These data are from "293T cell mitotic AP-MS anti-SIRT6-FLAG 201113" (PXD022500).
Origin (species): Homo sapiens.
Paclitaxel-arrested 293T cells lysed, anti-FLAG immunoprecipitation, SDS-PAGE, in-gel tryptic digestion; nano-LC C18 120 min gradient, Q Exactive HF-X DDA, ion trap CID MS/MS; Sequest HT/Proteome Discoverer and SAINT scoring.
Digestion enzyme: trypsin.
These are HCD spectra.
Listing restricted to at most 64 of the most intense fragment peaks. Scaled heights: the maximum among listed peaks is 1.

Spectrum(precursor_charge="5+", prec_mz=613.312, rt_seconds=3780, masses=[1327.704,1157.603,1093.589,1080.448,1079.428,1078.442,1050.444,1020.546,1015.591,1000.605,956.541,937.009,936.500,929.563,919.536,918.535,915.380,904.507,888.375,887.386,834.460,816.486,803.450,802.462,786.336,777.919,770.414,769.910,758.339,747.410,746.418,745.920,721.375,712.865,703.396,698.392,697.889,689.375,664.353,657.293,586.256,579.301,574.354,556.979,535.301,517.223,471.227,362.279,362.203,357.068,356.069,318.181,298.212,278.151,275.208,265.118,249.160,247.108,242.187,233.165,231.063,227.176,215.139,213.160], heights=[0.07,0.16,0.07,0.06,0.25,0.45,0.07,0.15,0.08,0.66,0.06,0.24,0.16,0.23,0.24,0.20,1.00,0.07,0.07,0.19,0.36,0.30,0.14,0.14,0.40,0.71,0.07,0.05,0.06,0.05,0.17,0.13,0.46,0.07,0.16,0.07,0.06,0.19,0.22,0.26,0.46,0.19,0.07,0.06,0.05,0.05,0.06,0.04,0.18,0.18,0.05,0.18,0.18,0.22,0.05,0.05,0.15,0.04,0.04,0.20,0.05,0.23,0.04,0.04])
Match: GRQEDAEEYLGFILNGLHEEM(ox)LNLKK, near certain, 99%
Molecular formula: C134H212N36O44S
Matched intensity: 61%
Cleavages seen: 14 of 25
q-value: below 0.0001
Order taken from the database: G1-E4, G11-F12, G16-L17, E19-L24
Peak identities:
275.21	y2
1020.55	y8
1157.60	y9
579.30	y9^2
1327.70	y11
664.35	y11^2
721.38	y12^2
777.92	y13^2
834.46	y14^2
936.50	y16^2
471.23	b4
586.26	b5
657.29	b6
786.34	b7
915.38	b8
1078.44	b9
956.54	y8-CH4SO
689.38	y12-CH4SO^2
712.87	y12-NH3^2
745.92	y13-CH4SO^2
802.46	y14-CH4SO^2
904.51	y16-CH4SO^2
758.34	a7
887.39	a8
1050.44	a9
227.18	IL internal
242.19	LK internal
318.18	LGF internal
746.42	y13-CH4SO^2+i
937.01	y16^2+i